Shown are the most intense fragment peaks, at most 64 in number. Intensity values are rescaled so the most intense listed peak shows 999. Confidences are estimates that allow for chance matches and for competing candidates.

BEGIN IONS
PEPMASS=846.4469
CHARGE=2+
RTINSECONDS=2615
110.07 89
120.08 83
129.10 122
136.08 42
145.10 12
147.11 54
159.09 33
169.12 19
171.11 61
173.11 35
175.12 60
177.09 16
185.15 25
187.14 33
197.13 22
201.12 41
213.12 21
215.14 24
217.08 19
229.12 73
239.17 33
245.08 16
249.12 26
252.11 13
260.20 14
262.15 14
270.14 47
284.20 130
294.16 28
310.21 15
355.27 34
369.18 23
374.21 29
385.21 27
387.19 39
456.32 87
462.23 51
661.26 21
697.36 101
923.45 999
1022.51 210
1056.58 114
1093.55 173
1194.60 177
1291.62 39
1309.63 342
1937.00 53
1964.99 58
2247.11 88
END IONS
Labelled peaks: 110.07 = Imm-H, 159.09 = Imm-W, 175.12 = y1, 197.13 = int(VP), 217.08 = int(DT), 284.20 = b3, 374.21 = y3, 385.21 = int(GLVD), 387.19 = int(VDTA), 462.23 = y7^2+, 697.36 = y5, 923.45 = y7, 1022.51 = y8, 1093.55 = y9, 1194.60 = y10, 1291.62 = y11-H2O, 1309.63 = y11
Candidate sequences:
* LGLVDTAVPEHWAQR - 99%
Formula: C76H118N22O22 | Theoretical neutral mass: 1690.8791 Da | Share of listed intensity explained: 65% | Bond coverage: 9 of 14 | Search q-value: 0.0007 | Peptide ends: one end was not made by the enzyme | Stretches of unproven order: L1-L3, P9-E10, H11-W12, A13-Q14

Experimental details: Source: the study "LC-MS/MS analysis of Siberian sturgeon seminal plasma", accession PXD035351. The sample was sourced from Acipenser baerii. Proteomic characterisation of seminal plasma from mature male Siberian sturgeon after hormone-induced spermiation, combining gel-free LC-MS/MS with 2DE and blue native/SDS-PAGE. There are no experimental groups; six males were sampled and each sample was acquired over several MS1 scan ranges. Experimental condition: material: seminal plasma; treatment: LH-RH injection. Proteolysis was carried out with trypsin. Instrument = Orbitrap Exploris 480.